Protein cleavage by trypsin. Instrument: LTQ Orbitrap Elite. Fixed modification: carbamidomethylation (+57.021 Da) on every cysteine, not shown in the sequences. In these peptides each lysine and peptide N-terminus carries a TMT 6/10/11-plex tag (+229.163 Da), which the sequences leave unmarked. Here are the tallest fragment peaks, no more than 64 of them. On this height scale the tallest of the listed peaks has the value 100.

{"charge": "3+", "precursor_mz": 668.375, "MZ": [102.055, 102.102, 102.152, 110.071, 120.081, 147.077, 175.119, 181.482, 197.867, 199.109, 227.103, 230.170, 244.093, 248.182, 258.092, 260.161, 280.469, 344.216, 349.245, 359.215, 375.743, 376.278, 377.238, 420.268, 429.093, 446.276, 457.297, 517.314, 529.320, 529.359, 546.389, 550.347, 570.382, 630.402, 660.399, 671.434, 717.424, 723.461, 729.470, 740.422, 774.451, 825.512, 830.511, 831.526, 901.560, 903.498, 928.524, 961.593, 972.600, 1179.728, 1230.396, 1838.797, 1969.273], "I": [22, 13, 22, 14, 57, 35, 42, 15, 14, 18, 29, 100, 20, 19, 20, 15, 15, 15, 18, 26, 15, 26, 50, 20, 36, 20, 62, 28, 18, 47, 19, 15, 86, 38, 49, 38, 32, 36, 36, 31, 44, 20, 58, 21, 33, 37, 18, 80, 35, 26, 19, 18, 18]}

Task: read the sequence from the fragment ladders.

With m/z 668.375 and charge 3+, the precursor has a neutral mass of 2002.103 Da.

y series (read from the C-terminus; start 19.018, water plus a proton):
y1 175.119: +156.101 = R
y 446.276: +271.157 = residues not identified by this step
y 517.314: +71.038 = A
y 630.402: +113.088 = L/I
y 729.470: +99.068 = V
y 830.511: +101.041 = T
y 901.560: +71.049 = A
y 972.600: +71.040 = A
Difference between MH+ and the last y ion: 1030.51 = residues not identified by this step

b series read N-terminus first; origin at a proton (1.007):
b 529.359: +528.352 = residues not identified by this step
b 660.399: +131.040 = M
b 717.424: +57.025 = G
b 774.451: +57.027 = G
b 903.498: +129.047 = E

b 903.498 plus y 972.600 differs from the neutral mass plus two protons by 128.02 = Q

Result: <528.352>MGGEQAATVLA<271.157>R, incomplete where a mass is shown. Leu and Ile weigh the same, so both are written L.

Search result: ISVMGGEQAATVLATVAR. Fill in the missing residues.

528.352 = (tmt)-ISV (calculated 528.347)
271.157 = TVA (calculated 271.153)
Whole peptide: calculated 2002.108 Da, measured 2002.103.

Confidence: 99%
Peaks accounted for: y8 at 830.511; b4 at 660.399; b3 at 529.359; b6 at 774.451; y1 at 175.119; y6 at 630.402; b7 at 903.498; y7 at 729.470; y10 at 972.600; y9 at 901.560; b5 at 717.424; y5 at 517.314; imm(E) at 102.055; y4 at 446.276